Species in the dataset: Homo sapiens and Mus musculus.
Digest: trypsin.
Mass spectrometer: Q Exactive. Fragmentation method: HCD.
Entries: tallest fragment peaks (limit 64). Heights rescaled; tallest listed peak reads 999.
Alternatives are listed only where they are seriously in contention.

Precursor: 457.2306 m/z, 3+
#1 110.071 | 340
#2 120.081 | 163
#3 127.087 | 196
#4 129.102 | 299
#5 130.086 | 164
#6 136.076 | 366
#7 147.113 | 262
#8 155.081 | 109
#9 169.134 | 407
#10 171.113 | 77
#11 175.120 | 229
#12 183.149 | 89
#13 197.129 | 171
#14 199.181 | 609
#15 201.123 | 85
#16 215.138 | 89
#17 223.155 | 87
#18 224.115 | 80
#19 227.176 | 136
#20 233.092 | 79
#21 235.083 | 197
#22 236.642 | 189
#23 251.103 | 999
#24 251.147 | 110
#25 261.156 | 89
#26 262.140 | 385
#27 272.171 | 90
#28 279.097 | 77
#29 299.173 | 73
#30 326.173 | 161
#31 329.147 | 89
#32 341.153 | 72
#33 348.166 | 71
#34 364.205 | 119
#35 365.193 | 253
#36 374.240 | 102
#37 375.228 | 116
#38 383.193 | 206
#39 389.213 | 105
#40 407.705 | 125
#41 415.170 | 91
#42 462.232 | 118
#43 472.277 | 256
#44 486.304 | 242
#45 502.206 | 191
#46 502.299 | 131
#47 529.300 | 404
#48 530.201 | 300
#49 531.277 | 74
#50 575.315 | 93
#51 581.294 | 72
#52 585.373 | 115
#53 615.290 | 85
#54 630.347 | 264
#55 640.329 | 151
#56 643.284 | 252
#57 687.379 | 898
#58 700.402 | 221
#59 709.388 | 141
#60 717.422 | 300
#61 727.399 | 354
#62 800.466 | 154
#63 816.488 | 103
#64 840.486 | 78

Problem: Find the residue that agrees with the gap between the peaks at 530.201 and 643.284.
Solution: The observed gap, 113.083, agrees with the residue mass of leucine or isoleucine (L/I), 113.084.

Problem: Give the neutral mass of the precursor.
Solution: The value is 1368.670 Da, the product of (m/z − 1.00728) and 3.

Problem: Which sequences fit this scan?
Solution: DYNHLPTGPLDK
ID confidence: very high, 99%
Lower-ranked matches: none in contention

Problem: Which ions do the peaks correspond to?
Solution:
147.11: y1
262.14: y2
375.23: y3
472.28: y4
236.64: y4 2+
529.30: y5
630.35: y6
727.40: y7
364.21: y7 2+
840.49: y8
279.10: b2
530.20: b4
643.28: b5
129.10: y1-H2O
130.09: y1-NH3
709.39: y7-H2O
251.10: a2
502.21: a4
615.29: a5
326.17: int PLD
365.19: int NHL
383.19: int GPLD
415.17: int YNH
581.29: int PTGPLD
110.07: Imm-H
136.08: Imm-Y

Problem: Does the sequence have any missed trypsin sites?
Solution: Missed sites: 0.

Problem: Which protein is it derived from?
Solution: ATP synthase subunit s, mitochondrial (DMAC2L, Q99766, Homo sapiens), residues 73 to 84.

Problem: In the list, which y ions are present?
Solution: y1, y2, y3, y4, y5, y6, y7 and y8.